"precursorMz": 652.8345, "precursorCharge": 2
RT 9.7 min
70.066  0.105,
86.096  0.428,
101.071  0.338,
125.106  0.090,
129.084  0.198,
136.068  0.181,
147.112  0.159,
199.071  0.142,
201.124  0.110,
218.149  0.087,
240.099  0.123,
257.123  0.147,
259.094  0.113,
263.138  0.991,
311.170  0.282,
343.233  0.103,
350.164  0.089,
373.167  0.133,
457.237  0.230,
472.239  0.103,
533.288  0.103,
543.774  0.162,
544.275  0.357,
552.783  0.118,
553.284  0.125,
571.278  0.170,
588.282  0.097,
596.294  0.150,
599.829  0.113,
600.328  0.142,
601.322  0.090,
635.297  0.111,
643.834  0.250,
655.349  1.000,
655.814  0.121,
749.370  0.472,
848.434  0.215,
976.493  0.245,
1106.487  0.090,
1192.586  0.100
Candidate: LSQQVSELSDAK
Confidence: near certain
PTMs: none; Molecular formula: C54H93N15O22; Precursor error: -5.8 ppm; Share of listed intensity explained: 47%; Backbone bonds with an ion: 8 of 11; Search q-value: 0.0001; Protein: SPOR domain-containing protein (MEALZ_3621, G4SWQ3); Residues: 84-95; Taxon: Methylotuvimicrobium alcaliphilum; Measured neutral mass: 1303.654 Da
Fragment ions: y7 at 749.370 | Imm-L/I at 86.096 | y10-NH3^2 at 544.275 | Imm-Q at 101.071 | b3-H2O at 311.170 | prec-H2O^2 at 643.834 | y9 at 976.493 | b4 at 457.237 | y8 at 848.434 | y10-H2O^2 at 543.774 | y1 at 147.112 | y11^2 at 596.294 | QQ internal at 257.123 | y10^2 iso1 at 553.284 | y10^2 at 552.783 | b2 at 201.124 | y5 at 533.288 | y2 at 218.149

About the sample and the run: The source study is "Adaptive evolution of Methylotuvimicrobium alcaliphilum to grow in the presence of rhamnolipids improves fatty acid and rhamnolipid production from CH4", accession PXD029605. The sample comes from Methylotuvimicrobium alcaliphilum 20Z. The study asks how a Methylotuvimicrobium alcaliphilum strain adapted by laboratory evolution to tolerate rhamnolipids differs from its parent when grown on methane without rhamnolipids. The wild-type and adapted (DASS) strains were grown in triplicate in Pi medium under methane–air, and cells were harvested at 24 and 48 h for whole-proteome analysis. Proteomic results were combined with metabolite and fatty acid measurements. Recorded for this sample: material: cells; medium: Pi medium with methane. Digestion enzyme: trypsin. The experiment used 6550 iFunnel Q-TOF LC/MS as its mass spectrometer.